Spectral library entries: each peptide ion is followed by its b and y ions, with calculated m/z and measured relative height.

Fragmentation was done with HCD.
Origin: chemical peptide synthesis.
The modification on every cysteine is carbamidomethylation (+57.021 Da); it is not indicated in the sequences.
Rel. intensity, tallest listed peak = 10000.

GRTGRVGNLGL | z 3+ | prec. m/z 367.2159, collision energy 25
132.1019	2715 y1
189.1234	814 y2
302.2074	60 y3
342.6986	62 b7++
399.7201	5645 b8++
456.2621	2366 b9++
484.7729	10000 b10++
572.3402	49 y6

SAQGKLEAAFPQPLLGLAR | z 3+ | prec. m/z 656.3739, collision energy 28
159.0764	223 b2
175.1190	123 y1
246.1561	120 y2
287.1350	119 b3
321.7185	23 y6++
344.1565	69 b4
357.6927	27 b7++
359.2401	85 y3
370.2449	1951 y7++
393.2112	317 b8++
416.2616	1028 y4
428.7298	830 b9++
434.2742	121 y8++
472.2514	211 b5
482.8005	6890 y9++
502.2640	450 b10++
529.3456	839 y5
550.7904	136 b11++
556.3348	880 y10++
585.3355	229 b6
614.8196	152 b12++
642.4297	356 y6
663.3461	88 b13++
714.3781	265 b7
719.8881	41 b14++
739.4825	10000 y7
776.4301	32 b15++
785.4152	556 b8
840.9934	79 y16++
856.4523	2964 b9
867.5411	679 y8
905.0227	80 y17++
964.5938	3413 y9
1003.5208	4204 b10
1111.6622	119 y10
1228.6321	407 b12

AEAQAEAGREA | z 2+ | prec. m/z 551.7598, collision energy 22
201.0870	5601 b2
219.0975	604 y2
272.1241	2491 b3
375.1987	613 y3
400.1827	2632 b4
416.2014	2128 y8++
432.2201	4153 y4
451.7200	6157 y9++
471.2198	2778 b5
503.2572	3750 y5
507.2360	2729 b10++
600.2624	1825 b6
632.2998	6235 y6
671.2995	1484 b7
703.3369	10000 y7
728.3210	534 b8
831.3955	2603 y8
884.4221	1443 b9
902.4326	5127 y9

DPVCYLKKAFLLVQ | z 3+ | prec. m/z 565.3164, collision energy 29
147.0764	10000 y1
213.0870	1270 b2
246.1448	2211 y2
312.1554	1798 b3
472.1860	1188 b4
538.2839	135 b9++
611.8181	319 b10++
635.2494	765 b5
668.3601	1644 b11++
691.8969	380 y11++
724.9022	3696 b12++
741.4311	587 y12++
748.3334	705 b6
774.4363	2019 b13++
789.9575	86 y13++
876.4284	117 b7
1004.5234	130 b8
1075.5604	163 b9
1222.6289	99 b10

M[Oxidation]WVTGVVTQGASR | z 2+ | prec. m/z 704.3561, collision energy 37
175.1190	943 y1
262.1510	388 y2
333.1881	220 y3
334.1220	5146 b2
390.2096	909 y4
433.1904	3604 b3
518.2681	569 y5
534.2381	112 b4
591.2595	130 b5
619.3158	1959 y6
690.3279	71 b6
718.3842	2715 y7
817.4526	1010 y8
874.4741	4229 y9
975.5218	10000 y10
1074.5902	4431 y11
1260.6696	382 y12

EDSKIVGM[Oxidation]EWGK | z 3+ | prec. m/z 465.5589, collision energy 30
147.1128	3049 y1
204.1343	5396 y2
333.6494	316 y5++
390.2136	5703 y3
411.6944	383 y7++
519.2562	6108 y4
532.2839	339 y9++
575.7999	1433 y10++
633.3134	370 y11++
666.2916	1635 y5
723.3130	10000 y6
822.3815	2505 y7
935.4655	1415 y8

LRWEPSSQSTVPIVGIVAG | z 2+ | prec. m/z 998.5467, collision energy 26
246.1448	802 y3
515.3188	602 y6
585.3143	1160 b4
636.3226	805 b11++
684.8489	1128 b12++
725.4556	2607 y8
741.3910	1002 b13++
790.9252	1387 b14++
819.4359	5786 b15++
824.5240	239 y9
875.9780	2534 b16++
925.5121	1853 b17++
961.0307	555 b18++
984.4897	473 b8
1071.5217	302 b9
1172.5695	625 b10
1271.6378	10000 b11
1481.7747	1390 b13
1580.8431	1066 b14
1637.8646	687 b15
1750.9486	518 b16

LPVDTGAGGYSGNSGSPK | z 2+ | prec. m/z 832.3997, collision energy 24
211.1441	3130 b2
244.1656	4690 y2
310.2125	2045 b3
331.1976	641 y3
388.2191	602 y4
425.2395	3103 b4
475.2511	560 y5
526.2871	1932 b5
654.3457	1993 b7
711.3672	1345 b8
733.3475	2693 y8
768.3887	762 b9
775.8577	10000 y17++
896.4108	972 y9
931.4520	978 b10
953.4323	2047 y10
1010.4537	5991 y11
1081.4908	2532 y12
1138.5123	4443 y13
1239.5601	2520 y14
1354.5869	2590 y15
1420.6339	1058 b16
1453.6554	1434 y16

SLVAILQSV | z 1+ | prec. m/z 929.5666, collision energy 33
118.0863	234 y1
201.1234	2350 b2
205.1183	139 y2
300.1918	6440 b3
333.1768	536 y3
371.2289	10000 b4
446.2609	214 y4
484.3130	3242 b5
559.3450	41 y5
597.3970	498 b6
630.3821	38 y6
725.4556	64 b7
812.4876	52 b8

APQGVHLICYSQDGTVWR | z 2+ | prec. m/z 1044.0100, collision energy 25
175.1190	3391 y1
453.2456	4624 b5
590.3045	8325 b6
618.3358	10000 y5
703.3886	5786 b7
816.4727	4351 b8
817.8908	5210 y13++
895.9358	5566 y15++
1008.4915	6162 y17++
1139.5667	2817 b10
1271.5474	7524 y10
1384.6315	6826 y11
1469.6842	4128 b13
1497.7155	5938 y12
1634.7744	4067 y13

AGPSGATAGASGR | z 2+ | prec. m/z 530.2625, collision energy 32
129.0659	294 b2
175.1190	277 y1
226.1186	586 b3
232.1404	283 y2
313.1506	1694 b4
319.1725	597 y3
370.1721	1007 b5
390.2096	543 y4
441.2092	920 b6
447.2310	3467 y5
466.2332	10000 y11++
494.7440	1807 y12++
518.2681	3394 y6
542.2569	366 b7
613.2940	170 b8
619.3158	7007 y7
690.3529	2905 y8
747.3744	8315 y9
834.4064	5908 y10
931.4592	596 y11
988.4807	79 y12

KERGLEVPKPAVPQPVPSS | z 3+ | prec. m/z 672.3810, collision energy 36
106.0499	170 y1
193.0819	955 y2
290.1347	10000 y3
389.2031	78 y4
406.7349	439 b7++
414.2459	194 b3
455.2613	120 b8++
486.2558	249 y5
519.3087	233 b9++
567.8351	355 b10++
584.3515	239 b5
603.3537	329 b11++
651.8745	374 y13++
652.8879	3599 b12++
701.4142	1039 b13++
713.3940	1172 b6
765.4435	3613 b14++
812.4625	2047 b7
813.9699	558 b15++
863.5042	1172 b16++
909.5153	190 b8
955.5466	309 b18++
1037.6102	473 b9
1304.7686	489 b12

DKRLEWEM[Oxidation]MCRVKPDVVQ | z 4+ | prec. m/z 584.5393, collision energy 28
147.0764	10000 y1
244.1292	699 b2
246.1448	1462 y2
321.6821	191 b5++
414.7218	341 b6++
479.2431	525 b7++
557.2930	490 y5
618.2810	240 b9++
625.9724	388 b14+++
642.3569	623 b5
664.3147	2223 b15+++
689.8356	953 y11++
697.3375	4087 b16+++
698.0094	3308 y16+++
730.3604	2338 b17+++
754.3569	1329 y12++
776.3469	415 b11++
825.8811	535 b12++
889.9286	475 b13++
957.4789	428 b7
995.9684	457 b15++